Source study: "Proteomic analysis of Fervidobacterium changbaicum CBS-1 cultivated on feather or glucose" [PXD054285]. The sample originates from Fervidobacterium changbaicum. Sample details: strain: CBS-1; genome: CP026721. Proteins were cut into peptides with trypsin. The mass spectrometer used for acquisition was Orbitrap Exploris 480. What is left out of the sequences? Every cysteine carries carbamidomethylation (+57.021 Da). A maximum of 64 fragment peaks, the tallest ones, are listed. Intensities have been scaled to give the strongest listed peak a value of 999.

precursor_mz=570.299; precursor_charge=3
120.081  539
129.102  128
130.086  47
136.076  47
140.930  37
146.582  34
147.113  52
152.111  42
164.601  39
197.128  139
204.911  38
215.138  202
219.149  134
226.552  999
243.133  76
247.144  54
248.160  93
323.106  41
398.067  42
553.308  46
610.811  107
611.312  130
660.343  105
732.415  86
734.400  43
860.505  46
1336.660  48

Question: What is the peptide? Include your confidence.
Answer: ELFVDNMKIELETK [0.99]

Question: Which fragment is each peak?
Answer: immonium F at 120.081, y1-H2O at 129.102, y1-NH3 at 130.086, y1 at 147.113, a2 at 215.138, FV-CO internal at 219.149, b2 at 243.133, FV internal at 247.144, y2 at 248.160, y9^2 at 553.308, y10^2 at 610.811, y10^2 13C at 611.312, y11^2 at 660.343, y6 at 732.415, y7 at 860.505

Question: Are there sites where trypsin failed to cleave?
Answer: 1 missed, following K8.

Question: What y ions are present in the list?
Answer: y1, y2, y6, y7, y9, y10 and y11.

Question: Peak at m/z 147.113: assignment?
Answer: The signal at m/z 147.113 corresponds to y1, namely the last residue (K), charge 1+.